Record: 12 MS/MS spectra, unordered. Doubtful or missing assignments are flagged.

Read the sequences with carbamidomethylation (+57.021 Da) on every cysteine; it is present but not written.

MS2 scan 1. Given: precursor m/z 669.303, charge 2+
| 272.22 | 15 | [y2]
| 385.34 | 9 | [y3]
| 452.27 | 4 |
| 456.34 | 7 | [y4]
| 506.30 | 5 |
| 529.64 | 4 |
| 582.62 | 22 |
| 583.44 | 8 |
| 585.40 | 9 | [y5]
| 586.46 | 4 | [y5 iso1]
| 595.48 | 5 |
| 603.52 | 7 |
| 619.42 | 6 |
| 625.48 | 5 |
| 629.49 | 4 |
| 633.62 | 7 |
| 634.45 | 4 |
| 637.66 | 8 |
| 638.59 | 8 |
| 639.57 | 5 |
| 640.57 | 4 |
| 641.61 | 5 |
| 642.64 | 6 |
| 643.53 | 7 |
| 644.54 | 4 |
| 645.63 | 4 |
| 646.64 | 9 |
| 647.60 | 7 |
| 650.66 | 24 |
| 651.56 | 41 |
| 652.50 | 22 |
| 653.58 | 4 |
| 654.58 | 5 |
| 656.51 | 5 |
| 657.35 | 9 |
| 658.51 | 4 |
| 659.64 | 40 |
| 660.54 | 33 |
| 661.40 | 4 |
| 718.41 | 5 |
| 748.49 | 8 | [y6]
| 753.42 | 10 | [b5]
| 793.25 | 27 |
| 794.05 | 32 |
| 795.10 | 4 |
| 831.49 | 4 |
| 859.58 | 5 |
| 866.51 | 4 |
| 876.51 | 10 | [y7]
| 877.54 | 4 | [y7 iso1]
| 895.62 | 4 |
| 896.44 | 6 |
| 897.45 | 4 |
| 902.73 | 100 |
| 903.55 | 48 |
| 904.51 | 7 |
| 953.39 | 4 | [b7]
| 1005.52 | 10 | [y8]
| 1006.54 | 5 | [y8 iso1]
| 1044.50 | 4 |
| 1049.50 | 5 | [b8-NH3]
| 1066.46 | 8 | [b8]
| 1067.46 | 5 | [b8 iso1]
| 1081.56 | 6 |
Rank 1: NW(diox)EQYEALPR - 0.40; another sequence or form - 0.60
Measured neutral mass: 1336.591 Da

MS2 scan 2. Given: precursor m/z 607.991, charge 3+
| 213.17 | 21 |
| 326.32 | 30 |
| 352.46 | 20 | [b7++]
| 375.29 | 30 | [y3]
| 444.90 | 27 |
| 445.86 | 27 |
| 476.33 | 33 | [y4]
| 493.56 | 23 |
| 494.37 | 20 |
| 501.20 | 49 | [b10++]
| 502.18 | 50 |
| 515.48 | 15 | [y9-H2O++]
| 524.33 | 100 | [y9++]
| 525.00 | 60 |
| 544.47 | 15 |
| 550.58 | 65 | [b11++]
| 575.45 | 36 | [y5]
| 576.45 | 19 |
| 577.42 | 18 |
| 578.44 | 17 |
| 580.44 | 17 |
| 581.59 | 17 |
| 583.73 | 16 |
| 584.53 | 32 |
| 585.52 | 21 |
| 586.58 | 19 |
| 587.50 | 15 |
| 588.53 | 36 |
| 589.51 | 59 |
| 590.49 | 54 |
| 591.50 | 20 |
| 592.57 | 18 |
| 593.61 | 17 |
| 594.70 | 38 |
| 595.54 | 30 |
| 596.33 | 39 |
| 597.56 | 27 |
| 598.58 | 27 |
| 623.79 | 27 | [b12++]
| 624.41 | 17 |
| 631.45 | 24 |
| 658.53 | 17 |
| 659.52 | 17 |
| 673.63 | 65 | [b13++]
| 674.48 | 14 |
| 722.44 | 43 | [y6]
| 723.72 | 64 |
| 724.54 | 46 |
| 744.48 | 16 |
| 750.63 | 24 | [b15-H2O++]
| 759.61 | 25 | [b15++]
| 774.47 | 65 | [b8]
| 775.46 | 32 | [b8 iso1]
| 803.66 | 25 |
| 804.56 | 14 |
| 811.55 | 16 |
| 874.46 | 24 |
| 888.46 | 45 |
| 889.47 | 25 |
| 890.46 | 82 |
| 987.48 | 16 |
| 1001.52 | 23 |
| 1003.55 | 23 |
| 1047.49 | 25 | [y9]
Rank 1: HQVAGLPAPEVFVTAER isolated at M+1 - 0.95
Cleavages seen: 8 of 16; Measured neutral mass: 1820.951 Da (M+1 peak)

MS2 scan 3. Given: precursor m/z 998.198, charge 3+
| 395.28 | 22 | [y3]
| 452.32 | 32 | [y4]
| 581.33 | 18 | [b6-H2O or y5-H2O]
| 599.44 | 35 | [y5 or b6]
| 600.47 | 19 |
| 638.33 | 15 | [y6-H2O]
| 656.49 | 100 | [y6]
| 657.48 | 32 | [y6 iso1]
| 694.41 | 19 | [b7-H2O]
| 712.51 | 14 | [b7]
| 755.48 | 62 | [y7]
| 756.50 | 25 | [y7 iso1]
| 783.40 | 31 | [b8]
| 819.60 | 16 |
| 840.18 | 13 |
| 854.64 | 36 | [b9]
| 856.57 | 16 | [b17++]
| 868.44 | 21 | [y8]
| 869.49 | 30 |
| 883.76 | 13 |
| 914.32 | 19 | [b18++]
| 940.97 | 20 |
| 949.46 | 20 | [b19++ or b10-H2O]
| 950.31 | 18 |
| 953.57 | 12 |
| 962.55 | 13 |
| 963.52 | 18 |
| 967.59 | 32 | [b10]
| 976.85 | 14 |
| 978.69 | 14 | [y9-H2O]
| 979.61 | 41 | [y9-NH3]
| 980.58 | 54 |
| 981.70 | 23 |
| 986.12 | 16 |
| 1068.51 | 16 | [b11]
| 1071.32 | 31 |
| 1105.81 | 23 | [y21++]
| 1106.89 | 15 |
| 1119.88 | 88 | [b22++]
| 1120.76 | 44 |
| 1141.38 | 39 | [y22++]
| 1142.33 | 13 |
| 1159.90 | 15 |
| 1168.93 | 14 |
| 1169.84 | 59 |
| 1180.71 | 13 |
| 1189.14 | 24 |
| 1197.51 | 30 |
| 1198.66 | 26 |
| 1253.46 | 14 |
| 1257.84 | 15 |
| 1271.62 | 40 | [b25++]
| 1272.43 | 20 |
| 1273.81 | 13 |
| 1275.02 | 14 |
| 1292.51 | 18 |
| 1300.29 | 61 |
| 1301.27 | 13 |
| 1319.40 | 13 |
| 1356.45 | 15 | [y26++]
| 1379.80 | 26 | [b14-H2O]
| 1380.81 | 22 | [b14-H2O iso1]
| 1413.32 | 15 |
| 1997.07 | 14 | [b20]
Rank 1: (+26)-AALESTLAAITESLKEGDAVQLVGFGTFK - 0.85; another sequence or form - 0.15
Cleavages seen: 14 of 28; Measured neutral mass: 2991.572 Da

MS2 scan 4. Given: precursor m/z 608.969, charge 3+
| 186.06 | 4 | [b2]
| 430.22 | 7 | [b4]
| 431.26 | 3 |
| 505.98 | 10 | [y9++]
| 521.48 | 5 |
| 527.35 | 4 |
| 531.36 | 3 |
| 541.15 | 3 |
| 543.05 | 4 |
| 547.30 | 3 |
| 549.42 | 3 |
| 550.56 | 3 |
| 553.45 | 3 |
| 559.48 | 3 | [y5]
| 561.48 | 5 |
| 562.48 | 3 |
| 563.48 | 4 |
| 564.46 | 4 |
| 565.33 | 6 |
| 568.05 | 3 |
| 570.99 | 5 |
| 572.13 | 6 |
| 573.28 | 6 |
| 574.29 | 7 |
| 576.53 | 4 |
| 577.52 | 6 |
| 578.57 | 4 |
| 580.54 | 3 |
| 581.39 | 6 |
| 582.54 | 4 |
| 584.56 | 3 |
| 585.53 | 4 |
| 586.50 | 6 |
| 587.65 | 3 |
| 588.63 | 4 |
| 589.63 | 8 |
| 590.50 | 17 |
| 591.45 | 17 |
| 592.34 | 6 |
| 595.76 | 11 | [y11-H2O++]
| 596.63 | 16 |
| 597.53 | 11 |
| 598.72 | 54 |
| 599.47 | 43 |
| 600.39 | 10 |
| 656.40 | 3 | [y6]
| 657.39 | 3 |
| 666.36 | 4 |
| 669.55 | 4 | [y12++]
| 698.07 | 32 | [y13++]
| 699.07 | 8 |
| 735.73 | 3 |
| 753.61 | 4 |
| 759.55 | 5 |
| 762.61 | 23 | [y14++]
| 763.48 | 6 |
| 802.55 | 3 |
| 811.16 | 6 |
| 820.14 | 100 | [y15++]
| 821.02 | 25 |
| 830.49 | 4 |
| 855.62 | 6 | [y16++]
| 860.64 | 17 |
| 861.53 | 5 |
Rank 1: NADEGEPTPEKPGEILK isolated at M+1 - 0.98
Cleavages seen: 8 of 16; Measured neutral mass: 1823.885 Da (M+1 peak)

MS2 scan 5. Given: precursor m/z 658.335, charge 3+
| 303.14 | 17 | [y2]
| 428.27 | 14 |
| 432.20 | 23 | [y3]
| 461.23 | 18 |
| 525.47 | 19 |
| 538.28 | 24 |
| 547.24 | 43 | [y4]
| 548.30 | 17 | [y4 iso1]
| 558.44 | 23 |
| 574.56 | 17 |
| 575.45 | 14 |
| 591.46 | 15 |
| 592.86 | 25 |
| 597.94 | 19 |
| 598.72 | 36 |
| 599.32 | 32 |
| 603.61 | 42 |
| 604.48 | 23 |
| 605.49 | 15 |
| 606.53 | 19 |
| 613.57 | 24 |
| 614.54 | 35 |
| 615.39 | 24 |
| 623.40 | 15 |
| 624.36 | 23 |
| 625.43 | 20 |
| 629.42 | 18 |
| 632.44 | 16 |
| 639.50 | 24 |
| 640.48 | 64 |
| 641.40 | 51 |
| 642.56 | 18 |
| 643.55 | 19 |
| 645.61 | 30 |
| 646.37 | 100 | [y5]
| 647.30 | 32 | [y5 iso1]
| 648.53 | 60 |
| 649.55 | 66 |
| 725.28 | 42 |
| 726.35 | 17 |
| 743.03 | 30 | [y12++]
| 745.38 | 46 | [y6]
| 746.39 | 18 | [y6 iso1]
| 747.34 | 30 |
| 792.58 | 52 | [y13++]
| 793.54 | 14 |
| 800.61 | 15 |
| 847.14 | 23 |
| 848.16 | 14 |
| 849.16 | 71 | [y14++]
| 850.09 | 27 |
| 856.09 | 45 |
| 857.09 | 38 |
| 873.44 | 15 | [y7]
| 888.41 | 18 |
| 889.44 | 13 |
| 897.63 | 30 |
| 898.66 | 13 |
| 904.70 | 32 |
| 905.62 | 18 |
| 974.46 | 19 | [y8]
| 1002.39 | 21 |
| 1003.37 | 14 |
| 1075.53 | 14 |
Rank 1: YP(ox)IVRPQETQVVDEQR - 0.65; YPIVRP(ox)QETQVVDEQR - 0.05; another sequence or form - 0.30
Measured neutral mass: 1971.983 Da

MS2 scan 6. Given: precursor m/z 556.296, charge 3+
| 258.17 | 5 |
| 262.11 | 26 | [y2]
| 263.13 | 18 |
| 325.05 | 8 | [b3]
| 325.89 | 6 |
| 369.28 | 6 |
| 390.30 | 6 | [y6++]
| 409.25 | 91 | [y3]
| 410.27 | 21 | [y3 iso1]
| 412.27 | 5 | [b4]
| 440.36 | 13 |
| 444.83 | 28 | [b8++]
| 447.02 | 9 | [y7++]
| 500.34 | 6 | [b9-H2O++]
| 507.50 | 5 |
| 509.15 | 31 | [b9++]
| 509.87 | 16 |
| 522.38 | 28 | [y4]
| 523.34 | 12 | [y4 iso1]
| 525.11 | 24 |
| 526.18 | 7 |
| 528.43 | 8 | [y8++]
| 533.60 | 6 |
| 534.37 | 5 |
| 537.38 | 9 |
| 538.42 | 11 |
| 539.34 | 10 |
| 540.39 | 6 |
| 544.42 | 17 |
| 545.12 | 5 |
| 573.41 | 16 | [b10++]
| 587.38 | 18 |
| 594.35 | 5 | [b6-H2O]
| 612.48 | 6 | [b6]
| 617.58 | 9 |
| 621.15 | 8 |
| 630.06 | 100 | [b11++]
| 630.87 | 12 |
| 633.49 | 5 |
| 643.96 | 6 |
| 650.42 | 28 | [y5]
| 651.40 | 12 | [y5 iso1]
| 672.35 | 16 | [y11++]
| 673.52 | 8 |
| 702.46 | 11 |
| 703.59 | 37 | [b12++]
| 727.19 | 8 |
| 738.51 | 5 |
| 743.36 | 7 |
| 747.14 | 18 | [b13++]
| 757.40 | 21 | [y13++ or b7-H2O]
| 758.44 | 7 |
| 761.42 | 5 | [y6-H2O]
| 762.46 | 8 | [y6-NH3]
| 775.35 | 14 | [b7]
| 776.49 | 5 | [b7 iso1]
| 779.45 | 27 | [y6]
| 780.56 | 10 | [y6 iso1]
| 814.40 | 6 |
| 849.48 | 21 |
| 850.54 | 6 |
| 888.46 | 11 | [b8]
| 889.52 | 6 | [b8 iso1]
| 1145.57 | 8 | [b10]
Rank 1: (+26)-QGISLSYLEQLFSR - 0.85; another sequence or form - 0.15
Cleavages seen: 10 of 13; Measured neutral mass: 1665.866 Da

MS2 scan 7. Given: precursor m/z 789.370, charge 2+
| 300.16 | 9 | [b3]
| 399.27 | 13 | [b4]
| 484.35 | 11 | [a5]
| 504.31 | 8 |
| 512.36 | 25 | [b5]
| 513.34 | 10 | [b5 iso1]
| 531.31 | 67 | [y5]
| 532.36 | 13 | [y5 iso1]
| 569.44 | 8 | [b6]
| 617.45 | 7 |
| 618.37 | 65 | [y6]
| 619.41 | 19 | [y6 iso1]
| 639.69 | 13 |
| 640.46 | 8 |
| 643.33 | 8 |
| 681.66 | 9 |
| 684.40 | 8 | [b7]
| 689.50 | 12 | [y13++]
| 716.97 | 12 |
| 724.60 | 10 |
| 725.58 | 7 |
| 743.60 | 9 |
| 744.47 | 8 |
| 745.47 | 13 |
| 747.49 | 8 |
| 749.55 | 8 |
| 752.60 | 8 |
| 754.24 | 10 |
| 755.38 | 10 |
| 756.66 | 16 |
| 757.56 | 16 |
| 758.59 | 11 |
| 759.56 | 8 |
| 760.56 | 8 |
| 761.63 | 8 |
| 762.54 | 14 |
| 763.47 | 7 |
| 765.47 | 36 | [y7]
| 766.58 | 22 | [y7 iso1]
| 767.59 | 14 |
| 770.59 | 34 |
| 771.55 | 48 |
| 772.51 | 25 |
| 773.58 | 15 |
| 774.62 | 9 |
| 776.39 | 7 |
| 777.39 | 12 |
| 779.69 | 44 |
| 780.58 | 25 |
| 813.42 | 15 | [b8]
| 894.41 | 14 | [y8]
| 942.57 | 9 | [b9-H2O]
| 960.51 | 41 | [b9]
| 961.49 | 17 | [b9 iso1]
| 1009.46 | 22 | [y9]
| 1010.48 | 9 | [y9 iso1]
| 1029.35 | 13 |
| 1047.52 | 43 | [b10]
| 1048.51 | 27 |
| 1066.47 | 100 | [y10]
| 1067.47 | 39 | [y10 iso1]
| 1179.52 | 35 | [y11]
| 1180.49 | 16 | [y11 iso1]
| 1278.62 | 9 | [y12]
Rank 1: GE(me)VVLGDEFSPDGSR - 0.85; another sequence or form - 0.15
Cleavages seen: 9 of 14; Measured neutral mass: 1576.725 Da

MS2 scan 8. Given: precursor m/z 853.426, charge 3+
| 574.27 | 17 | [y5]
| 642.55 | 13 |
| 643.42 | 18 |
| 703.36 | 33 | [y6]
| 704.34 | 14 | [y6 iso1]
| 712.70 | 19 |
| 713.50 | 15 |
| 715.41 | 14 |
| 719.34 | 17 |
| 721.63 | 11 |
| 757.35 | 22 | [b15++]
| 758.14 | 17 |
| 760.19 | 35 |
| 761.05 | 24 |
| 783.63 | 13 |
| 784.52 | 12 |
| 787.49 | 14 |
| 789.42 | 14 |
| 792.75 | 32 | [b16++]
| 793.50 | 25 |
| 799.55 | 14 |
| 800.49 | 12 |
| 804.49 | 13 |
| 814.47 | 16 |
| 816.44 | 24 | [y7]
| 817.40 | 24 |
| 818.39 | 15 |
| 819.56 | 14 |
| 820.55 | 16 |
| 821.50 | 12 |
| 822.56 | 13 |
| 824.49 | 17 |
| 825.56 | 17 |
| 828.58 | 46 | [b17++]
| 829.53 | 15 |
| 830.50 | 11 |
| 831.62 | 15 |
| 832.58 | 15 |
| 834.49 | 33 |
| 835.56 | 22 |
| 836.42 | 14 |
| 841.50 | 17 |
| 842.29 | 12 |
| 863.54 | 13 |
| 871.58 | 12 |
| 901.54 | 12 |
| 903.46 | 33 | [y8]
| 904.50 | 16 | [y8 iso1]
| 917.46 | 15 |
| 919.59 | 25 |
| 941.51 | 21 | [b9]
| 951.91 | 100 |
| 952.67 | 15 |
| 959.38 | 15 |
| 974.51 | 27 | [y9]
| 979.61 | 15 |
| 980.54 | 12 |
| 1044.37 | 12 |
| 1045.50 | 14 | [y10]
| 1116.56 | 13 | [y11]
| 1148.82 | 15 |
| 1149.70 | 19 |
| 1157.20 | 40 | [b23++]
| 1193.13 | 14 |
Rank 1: VTQQNASLVE(me)EASAAAASLEEQAAR - 0.20; VTQQNASLVEE(me)ASAAAASLEEQAAR - 0.20; another sequence or form - 0.60
Measured neutral mass: 2557.256 Da

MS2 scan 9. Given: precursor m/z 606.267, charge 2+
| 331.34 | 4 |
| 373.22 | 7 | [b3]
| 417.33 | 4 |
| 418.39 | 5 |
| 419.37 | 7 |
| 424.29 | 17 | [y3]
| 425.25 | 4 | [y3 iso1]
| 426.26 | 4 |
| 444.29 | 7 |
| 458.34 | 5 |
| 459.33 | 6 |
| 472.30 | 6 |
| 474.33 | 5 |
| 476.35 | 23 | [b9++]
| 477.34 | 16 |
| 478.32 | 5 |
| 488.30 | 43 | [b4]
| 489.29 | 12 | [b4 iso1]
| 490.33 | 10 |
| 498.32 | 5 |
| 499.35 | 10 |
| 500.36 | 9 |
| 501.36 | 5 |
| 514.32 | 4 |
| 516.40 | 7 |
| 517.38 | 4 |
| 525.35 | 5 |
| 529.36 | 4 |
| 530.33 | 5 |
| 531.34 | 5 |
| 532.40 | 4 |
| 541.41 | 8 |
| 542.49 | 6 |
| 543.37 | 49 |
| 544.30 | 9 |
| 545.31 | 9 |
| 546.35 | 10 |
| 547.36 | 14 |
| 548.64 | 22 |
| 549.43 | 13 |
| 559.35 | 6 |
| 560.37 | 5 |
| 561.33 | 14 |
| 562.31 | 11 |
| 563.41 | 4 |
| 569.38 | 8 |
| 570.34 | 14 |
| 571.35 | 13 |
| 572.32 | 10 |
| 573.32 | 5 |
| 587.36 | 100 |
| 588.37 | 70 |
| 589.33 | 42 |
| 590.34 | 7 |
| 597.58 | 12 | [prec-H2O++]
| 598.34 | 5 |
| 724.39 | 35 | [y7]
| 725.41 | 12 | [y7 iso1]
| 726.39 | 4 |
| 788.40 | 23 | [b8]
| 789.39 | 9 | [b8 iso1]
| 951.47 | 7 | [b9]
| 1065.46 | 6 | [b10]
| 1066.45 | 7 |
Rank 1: DRTN(deam)GAGDYNK - 0.98
Cleavages seen: 5 of 10; Measured neutral mass: 1210.519 Da

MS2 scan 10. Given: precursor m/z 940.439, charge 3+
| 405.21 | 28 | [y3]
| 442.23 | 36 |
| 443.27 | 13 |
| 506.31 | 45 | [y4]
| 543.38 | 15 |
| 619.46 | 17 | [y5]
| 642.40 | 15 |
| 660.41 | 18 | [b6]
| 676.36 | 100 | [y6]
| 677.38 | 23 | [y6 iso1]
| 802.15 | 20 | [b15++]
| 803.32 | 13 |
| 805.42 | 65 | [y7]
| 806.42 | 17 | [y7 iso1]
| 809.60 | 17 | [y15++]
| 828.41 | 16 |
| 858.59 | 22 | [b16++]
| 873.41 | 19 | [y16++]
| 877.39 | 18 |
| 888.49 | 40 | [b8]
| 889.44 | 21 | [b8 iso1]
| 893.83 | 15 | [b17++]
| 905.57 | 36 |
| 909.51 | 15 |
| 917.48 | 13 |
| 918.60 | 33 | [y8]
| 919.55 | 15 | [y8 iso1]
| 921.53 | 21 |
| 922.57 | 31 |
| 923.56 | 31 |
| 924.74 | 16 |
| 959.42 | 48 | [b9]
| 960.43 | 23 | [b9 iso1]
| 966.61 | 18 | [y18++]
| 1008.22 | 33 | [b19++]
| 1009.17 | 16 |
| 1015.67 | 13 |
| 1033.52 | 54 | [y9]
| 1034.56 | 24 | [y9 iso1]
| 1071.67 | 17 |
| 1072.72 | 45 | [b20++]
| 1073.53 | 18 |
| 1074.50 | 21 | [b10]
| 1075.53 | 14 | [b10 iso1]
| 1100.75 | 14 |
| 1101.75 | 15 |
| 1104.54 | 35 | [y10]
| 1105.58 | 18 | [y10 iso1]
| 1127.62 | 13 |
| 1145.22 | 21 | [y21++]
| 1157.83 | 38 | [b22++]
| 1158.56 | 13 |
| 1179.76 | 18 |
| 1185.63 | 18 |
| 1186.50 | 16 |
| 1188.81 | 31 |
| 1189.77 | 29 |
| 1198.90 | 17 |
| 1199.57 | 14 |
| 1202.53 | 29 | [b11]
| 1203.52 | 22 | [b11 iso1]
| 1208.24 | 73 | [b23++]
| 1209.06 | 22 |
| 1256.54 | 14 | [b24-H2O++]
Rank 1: GVCTLEDLADQGIDDLADIEGLTDE(me)K - 0.70; GVCTLEDLADQGIDDLADIEGLTD(me)EK - 0.20
Measured neutral mass: 2818.295 Da

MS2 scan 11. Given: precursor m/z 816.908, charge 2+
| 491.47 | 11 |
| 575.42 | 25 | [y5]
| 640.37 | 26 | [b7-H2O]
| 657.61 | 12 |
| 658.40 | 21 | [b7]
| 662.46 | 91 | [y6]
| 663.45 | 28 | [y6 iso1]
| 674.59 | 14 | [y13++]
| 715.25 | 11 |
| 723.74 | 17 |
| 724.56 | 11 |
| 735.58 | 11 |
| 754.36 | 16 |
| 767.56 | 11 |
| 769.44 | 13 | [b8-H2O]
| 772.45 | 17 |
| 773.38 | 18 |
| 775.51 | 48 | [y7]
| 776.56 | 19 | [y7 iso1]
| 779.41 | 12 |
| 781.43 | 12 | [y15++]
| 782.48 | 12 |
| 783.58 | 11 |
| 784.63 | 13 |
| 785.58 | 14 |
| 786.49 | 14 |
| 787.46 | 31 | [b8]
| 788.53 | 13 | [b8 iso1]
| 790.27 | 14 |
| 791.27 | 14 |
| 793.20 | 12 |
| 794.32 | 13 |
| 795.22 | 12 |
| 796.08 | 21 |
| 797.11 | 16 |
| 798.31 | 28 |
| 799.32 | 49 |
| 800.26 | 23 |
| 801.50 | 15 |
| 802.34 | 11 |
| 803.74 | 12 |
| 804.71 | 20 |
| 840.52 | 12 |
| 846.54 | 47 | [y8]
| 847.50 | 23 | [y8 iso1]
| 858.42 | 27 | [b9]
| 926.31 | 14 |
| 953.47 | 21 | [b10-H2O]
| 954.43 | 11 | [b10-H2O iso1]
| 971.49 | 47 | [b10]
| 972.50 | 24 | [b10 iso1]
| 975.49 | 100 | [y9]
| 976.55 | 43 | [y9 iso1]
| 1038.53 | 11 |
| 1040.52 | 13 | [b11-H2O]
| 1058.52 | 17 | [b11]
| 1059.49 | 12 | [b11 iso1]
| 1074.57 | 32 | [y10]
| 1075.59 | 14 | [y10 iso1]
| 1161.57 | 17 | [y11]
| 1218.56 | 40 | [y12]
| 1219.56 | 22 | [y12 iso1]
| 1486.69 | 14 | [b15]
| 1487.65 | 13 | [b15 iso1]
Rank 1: ADVQ(deam)GSVEAISDSLLK - 0.90
Cleavages seen: 11 of 15; Measured neutral mass: 1631.801 Da

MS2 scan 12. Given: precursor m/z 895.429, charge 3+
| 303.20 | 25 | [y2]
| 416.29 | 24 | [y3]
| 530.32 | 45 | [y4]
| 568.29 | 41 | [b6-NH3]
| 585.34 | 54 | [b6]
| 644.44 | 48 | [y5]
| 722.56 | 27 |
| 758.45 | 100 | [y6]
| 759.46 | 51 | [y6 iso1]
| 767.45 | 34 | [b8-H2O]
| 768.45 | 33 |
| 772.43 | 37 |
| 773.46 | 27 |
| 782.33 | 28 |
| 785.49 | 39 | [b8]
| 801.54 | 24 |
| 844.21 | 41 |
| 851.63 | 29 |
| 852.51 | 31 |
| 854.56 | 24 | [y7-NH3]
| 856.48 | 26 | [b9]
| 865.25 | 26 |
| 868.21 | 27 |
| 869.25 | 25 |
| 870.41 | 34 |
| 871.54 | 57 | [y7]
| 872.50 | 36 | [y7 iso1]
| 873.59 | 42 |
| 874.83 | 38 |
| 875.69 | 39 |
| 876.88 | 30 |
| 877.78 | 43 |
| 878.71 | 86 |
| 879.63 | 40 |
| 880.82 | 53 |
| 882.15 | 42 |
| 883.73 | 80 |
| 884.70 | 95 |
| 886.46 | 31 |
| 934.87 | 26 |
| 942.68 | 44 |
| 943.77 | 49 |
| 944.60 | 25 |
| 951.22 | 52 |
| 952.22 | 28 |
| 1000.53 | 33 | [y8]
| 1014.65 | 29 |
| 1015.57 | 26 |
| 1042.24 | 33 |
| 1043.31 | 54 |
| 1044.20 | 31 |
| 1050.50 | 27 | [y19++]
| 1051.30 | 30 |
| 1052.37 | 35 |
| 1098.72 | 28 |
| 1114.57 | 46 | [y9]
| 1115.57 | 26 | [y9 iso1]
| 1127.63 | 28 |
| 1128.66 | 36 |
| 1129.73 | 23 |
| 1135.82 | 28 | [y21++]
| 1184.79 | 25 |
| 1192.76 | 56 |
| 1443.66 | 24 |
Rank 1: NANDGISIAQT(fo)AEGSLNEINNNLQR - 0.55; NANDGISIAQTAEGS(fo)LNEINNNLQR - 0.30; another sequence or form - 0.15
Measured neutral mass: 2683.265 Da

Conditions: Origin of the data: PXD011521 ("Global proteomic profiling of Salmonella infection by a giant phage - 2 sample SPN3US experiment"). Cells pelleted and boiled in SDS buffer; SDS-PAGE with six gel slices per lane; TCEP reduction, iodoacetamide alkylation, trypsin digestion; label-free HPLC-ESI-MS/MS on an LTQ Orbitrap Velos Pro. The digestion used trypsin. Source instrument: LTQ Orbitrap Velos. Expect fragment mass errors of up to 0.5 m/z.